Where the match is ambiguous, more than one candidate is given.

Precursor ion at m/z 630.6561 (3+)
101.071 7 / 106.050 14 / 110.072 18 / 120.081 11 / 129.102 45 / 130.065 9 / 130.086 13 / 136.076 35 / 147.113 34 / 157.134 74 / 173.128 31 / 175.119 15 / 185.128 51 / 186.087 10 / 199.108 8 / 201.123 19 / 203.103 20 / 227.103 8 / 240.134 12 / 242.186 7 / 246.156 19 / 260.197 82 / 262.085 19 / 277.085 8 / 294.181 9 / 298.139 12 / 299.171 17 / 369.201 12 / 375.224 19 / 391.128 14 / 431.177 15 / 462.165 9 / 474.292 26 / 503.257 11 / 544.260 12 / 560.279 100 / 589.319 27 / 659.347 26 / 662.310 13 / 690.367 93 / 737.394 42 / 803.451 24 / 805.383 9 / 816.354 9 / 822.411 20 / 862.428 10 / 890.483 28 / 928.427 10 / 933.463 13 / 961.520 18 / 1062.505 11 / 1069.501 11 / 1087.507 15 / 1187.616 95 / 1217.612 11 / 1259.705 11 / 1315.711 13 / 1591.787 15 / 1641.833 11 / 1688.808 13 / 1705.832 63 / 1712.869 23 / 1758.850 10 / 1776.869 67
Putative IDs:
1. IANM[Oxidation]EKPEASITDVDLK (confidence 0.99)
Formula: C80H136N20O30S
Precursor error: +0.7 ppm
Explained intensity: 69%
Bonds covered: 14 of 16
Observed mass: 1888.946 Da
Order not fixed by the main ion series: M4-E5, P7-E8
Fragment matches: y1 at 147.113 | y2 at 260.197 | y3 at 375.224 | y4 at 474.292 | y5 at 589.319 | y6 at 690.367 | y7 at 803.451 | y8 at 890.483 | y9 at 961.520 | y11 at 1187.616 | y12 at 1315.711 | y14 at 1591.787 | y15 at 1705.832 | y16 at 1776.869 | b2 at 185.128 | b3 at 299.171 | b10 at 1087.507 | b10^2+ at 544.260 | y1-18 at 129.102 | y1-17 at 130.086 | y2-18 at 242.186 | y15-64 at 1641.833 | y15-17 at 1688.808 | y16-64 at 1712.869 | y16-18 at 1758.850 | b10-18 at 1069.501 | a2 at 157.134 | int. SI-28 at 173.128 | int. AN at 186.087 | int. PE-28 at 199.108 | int. SI at 201.123 | int. PE at 227.103 | int. NM[Oxidation] at 262.085 | int. M[Oxidation]E at 277.085 | int. PEA at 298.139 | int. NM[Oxidation]E at 391.128 | int. TDVD at 431.177 | int. ANM[Oxidation]E at 462.165

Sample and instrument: Sample origin: Nicotiana benthamiana. Experimental condition: material: leaf; extract: streptavidin-enriched biotinylated proteins; treatment: biotin labelling; method: Q Exactive HF, top7; pooled peak list. enzyme=trypsin. Fragments with a clear isotope pattern were recalculated as singly charged ions.